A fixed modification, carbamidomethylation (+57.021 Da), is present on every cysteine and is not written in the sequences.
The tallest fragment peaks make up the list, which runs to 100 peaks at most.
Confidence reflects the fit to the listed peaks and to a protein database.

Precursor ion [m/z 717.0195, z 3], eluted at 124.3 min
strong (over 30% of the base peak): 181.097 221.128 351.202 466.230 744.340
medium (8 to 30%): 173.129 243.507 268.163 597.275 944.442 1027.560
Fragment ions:
351.202: y3 +GFK
466.230: y4 +D
597.275: y5 +M
744.340: y6 +F
944.442: y8 +SI
Interpretation: VGTFGGQNFPTVSIFMDGFK, 90%
PTMs: none
Monoisotopic mass: 2148.0350 Da
Error: +0.8 ppm
Bond coverage: 5 of 19
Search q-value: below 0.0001

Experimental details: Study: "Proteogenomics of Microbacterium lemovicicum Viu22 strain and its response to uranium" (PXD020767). Derived from Microbacterium sp. LEw-1055. Recorded for this sample: strain: Viu22. Proteins were subjected to digestion with trypsin. Measurements were performed with Q Exactive HF as the instrument.